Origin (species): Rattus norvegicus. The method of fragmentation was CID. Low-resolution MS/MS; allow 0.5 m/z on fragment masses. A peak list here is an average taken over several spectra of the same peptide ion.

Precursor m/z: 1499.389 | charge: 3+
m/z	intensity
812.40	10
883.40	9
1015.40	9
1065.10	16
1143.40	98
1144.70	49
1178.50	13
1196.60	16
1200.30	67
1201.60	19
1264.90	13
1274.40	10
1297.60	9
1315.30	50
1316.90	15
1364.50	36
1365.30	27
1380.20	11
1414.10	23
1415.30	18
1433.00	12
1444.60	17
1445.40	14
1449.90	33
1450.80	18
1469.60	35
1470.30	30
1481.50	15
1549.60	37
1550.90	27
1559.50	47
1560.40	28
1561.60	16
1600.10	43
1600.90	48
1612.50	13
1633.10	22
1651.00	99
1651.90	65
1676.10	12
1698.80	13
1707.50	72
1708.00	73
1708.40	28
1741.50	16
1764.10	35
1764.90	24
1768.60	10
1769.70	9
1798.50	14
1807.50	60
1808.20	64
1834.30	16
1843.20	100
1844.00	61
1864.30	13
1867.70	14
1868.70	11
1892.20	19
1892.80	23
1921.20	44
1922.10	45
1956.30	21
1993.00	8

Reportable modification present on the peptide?
Modifications to report: none.

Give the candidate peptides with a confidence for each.
TALLDAAGVASLLTTAEAVVTEIPKEEKDPGMGAMGGMGGGMGGGMF 0.99

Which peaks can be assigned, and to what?
* 1843.20 = y38^2
* 1651.00 = y34^2
* 1143.40 = y24^2
* 1707.50 = y35^2
* 1200.30 = y25^2
* 1807.50 = y37^2
* 1315.30 = y27^2
* 1559.50 = y18
* 1921.20 = b40^2 or y40^2
* 1600.10 = y33^2
* 1549.60 = y32^2
* 1364.50 = y28^2
* 1764.10 = y36^2
* 1469.60 = b29^2 or b16
* 1449.90 = y30^2
* 1560.40 = y18 isotope
* 1414.10 = y29^2
* 1956.30 = y41^2
* 1892.20 = y39^2 or b39^2
* 1444.60 = b46^3 or y17-H2O
* 1196.60 = b13
* 1741.50 = b35^2
* 1798.50 = b37^2 or y37-H2O^2
* 1178.50 = b13-H2O
* 1864.30 = b38^2
* 1264.90 = y26^2
* 1676.10 = b34^2
* 812.40 = b9
* 1274.40 = y15
* 883.40 = b10
* 1297.60 = b14
* 1015.40 = y12

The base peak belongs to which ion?
The signal at m/z 1843.20 is annotated y38^2: the last 38 residues (ASLLTTAEAVVTEIPKEEKDPGMGAMGGMGGGMGGGMF), charge 2+.